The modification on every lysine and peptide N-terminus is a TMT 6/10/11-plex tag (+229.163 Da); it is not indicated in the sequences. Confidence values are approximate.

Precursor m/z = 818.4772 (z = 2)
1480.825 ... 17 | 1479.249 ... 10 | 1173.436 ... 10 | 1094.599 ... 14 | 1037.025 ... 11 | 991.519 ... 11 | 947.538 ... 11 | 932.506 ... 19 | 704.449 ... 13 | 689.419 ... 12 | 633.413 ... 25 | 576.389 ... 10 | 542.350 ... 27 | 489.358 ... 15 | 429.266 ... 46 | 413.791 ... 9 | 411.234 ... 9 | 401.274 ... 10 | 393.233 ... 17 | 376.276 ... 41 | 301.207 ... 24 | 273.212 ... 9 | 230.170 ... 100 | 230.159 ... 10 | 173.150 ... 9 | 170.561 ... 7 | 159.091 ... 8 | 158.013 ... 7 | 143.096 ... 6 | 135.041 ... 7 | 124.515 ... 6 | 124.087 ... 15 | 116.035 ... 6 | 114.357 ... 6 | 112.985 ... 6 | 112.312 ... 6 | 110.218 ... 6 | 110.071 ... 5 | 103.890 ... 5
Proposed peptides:
1. AQLFENAGSLK, 0.99
Modifications: only the fixed ones
Formula: C68[13C]8H124N16[15N]2O21
Intensity explained: 64%
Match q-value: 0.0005
Protein match: Rho GTPase-activating protein 42 (ARHGAP42, A0A8C0SIV8)
Protein positions: 820-830
Matched peaks: 376.276 y1; 489.358 y2; 576.389 y3; 633.413 y4; 704.449 y5; 947.538 y7; 1094.599 y8; 301.207 b1; 429.266 b2; 542.350 b3; 689.419 b4; 932.506 b6; 273.212 a1; 401.274 a2; 230.170 whole tag

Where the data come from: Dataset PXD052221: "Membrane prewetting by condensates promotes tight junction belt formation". Origin (species): Canis lupus familiaris. Cleavage enzyme: trypsin. The mass spectrometer was Orbitrap Fusion Lumos.